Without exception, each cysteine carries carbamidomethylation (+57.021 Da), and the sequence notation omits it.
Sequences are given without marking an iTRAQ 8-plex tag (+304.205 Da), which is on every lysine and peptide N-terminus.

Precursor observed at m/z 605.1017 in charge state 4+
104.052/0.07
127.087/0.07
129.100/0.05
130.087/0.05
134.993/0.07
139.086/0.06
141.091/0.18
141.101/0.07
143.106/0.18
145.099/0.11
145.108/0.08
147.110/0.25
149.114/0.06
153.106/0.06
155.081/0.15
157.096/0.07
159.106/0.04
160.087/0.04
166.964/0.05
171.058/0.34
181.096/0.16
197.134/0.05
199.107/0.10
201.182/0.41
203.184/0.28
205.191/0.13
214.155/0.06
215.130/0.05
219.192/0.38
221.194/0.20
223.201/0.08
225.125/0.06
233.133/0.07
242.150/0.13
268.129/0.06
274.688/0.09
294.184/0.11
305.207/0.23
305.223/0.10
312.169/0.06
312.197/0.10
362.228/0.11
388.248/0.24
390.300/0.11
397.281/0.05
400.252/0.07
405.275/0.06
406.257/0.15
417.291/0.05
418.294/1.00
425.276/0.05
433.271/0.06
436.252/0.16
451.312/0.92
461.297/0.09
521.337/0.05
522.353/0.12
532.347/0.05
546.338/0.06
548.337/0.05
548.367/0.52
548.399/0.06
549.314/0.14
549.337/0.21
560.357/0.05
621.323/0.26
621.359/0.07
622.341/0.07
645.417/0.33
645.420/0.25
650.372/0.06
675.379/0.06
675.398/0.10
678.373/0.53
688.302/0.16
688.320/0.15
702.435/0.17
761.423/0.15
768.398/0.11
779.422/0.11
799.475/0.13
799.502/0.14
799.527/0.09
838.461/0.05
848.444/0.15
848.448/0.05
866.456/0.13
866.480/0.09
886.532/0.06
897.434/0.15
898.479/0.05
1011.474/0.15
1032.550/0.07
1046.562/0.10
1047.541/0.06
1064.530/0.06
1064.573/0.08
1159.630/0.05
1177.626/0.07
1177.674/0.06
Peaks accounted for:
m/z 104.052: Imm-M
m/z 274.688: y2++
m/z 390.300: a1+
m/z 400.252: y5++
m/z 418.294: b1+
m/z 425.276: internal-PTLL
m/z 451.312: y1+
m/z 521.337: a2+
m/z 548.367: y2+
m/z 549.337: b2+
m/z 645.420: y3+
m/z 650.372: a3+
m/z 678.373: b3+
m/z 702.435: y4+
m/z 761.423: b4-H2O+
m/z 779.422: b4+
m/z 799.502: y5+
m/z 838.461: a5+
m/z 848.448: b5-H2O+
m/z 866.456: b5+
m/z 886.532: y6+
m/z 1046.562: b7-H2O+
m/z 1064.573: b7+
m/z 1159.630: b8-H2O+
m/z 1177.626: b8+
Peptide: IMETSPTLLQISPGPPK
ID confidence: confident, 99%
Alternatives: nothing close
Modified residues: only the fixed ones
Calculated monoisotopic mass: 2416.3861 Da
Precursor mass error: -3.5 ppm
Bond coverage: 13 of 16
Source protein: Rab11 family-interacting protein 5 (Rab11fip5, Q8R361)
Location: 629-645
Taxon: Mus musculus
Precursor neutral mass: 2416.378 Da
Order not shown by the fragments: P6-T7, L9-I11

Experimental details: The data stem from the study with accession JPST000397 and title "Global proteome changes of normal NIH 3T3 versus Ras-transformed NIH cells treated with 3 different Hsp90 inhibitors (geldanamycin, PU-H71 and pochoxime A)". Taxon: Mus musculus. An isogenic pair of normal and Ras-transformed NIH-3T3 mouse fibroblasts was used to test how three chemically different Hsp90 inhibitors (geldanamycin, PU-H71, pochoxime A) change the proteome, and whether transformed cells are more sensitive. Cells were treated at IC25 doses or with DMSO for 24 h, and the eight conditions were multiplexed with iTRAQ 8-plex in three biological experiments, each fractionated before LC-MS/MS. Sample conditions: material: cultured fibroblast cells; time: 24 h treatment; medium: DMEM with 10% fetal bovine serum; mixed in run: normal NIH-3T3 and Ras-transformed NIH-3T3 cells treated with vehicle (DMSO), geldanamycin, PU-H71 or pochoxime A. Digestion protease: trypsin. Mass spectrometer used: TripleTOF 5600.